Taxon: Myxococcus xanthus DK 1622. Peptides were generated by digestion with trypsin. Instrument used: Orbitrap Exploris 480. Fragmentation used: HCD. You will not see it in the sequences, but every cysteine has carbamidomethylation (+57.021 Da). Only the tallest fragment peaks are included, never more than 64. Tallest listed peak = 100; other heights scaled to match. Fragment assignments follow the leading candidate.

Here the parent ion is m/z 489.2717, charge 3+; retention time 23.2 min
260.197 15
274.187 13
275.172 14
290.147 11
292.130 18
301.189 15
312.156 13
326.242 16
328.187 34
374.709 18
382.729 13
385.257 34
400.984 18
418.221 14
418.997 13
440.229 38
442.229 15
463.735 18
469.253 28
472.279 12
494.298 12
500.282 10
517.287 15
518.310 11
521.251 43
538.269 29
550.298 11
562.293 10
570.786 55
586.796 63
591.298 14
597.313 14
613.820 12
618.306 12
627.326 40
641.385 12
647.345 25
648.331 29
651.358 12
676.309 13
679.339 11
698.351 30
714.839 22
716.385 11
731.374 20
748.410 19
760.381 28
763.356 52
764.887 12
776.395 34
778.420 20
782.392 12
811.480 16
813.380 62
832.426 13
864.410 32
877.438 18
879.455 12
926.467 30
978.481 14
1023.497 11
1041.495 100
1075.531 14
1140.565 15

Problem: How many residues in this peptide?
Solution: 14 residues.

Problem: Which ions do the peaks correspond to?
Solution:
275.172  y3
326.242  b3
328.187  int(LVD)
463.735  y9^2
469.253  y5
521.251  y10^2
570.786  y11^2
597.313  y6
627.326  y12^2
651.358  b13-H2O^2
698.351  y7
813.380  y8
926.467  y9
1023.497  y10-H2O
1041.495  y10
1140.565  y11

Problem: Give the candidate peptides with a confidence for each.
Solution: VLLVDLDTQGHAGK [very strong, 99%]

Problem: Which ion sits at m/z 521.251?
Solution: The peak at m/z 521.251 is the ion y10^2, which here means the last 10 residues (DLDTQGHAGK), charge 2+.

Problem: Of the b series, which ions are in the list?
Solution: b3.

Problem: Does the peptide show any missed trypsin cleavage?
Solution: No missed cleavages.

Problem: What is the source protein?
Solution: Sporulation initiation inhibitor protein (MXAN_5815, Q1D071), residues 41 to 54.